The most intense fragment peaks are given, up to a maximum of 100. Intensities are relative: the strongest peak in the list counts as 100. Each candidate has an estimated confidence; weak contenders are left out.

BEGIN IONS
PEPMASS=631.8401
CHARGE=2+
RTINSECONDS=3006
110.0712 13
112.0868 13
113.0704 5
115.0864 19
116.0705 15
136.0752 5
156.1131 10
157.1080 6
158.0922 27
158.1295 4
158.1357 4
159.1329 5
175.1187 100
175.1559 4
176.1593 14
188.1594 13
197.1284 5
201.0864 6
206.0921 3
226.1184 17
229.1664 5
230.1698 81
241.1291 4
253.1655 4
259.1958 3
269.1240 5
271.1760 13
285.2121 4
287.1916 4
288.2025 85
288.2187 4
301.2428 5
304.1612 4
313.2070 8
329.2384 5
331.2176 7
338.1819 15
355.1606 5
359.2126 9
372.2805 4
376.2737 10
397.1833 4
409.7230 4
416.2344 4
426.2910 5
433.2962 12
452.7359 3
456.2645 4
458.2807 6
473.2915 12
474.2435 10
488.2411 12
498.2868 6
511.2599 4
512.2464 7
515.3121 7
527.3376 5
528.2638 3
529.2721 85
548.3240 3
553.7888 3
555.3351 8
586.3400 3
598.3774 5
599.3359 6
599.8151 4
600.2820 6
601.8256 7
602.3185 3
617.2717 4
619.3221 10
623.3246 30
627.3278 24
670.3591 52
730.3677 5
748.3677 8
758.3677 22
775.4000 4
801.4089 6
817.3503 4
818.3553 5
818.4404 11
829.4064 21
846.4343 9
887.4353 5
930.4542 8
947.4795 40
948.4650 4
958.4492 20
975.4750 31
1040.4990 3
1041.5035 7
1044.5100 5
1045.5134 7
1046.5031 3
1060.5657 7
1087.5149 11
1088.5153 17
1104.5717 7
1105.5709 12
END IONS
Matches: {"[TMT6plex]-EREMAEIR": "almost certain"}
Modifications: a TMT 6/10/11-plex tag on the N-terminus; Chemical formula: C49[13C]4H92N15[15N]O17S; Calculated monoisotopic mass: 1261.6652 Da; Mass error: +0.4 ppm; Bond coverage: 7 of 7; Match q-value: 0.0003; Organism: Homo sapiens; Measured neutral mass: 1261.666 Da
Marked peaks: immonium R-NH3 (112.0868), y(1)-H2O (157.1080), y(1)-NH3 (158.0922), y(1) (175.1187), intact tag (230.1698), y(2)-NH3 (271.1760), y(2) (288.2025), a(1) (331.2176), b(1) (359.2126), y(7)(2+) (452.7359), b(6)(2+) (488.2411), b(2)-NH3 (498.2868), b(2) (515.3121), y(5) (619.3221), precursor-NH3(2+) (623.3246), b(3)-NH3 (627.3278), y(6) (748.3677), b(4)-NH3 (758.3677), b(4) (775.4000), a(5) (818.4404), b(5)-NH3 (829.4064), b(5) (846.4343), y(7)-NH3 (887.4353), a(6) (947.4795), b(6)-NH3 (958.4492), b(6) (975.4750)

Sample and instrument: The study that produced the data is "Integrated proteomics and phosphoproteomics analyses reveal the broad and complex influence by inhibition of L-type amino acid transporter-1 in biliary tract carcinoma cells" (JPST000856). Taxon: Homo sapiens. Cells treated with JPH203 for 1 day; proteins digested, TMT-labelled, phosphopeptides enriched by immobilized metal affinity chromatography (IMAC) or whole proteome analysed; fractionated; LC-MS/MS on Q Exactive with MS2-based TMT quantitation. Recorded for this sample: strain: KKU-100; material: biliary tract cancer cells; extract: whole proteome. The proteins had been digested by trypsin. The instrument used was Q Exactive.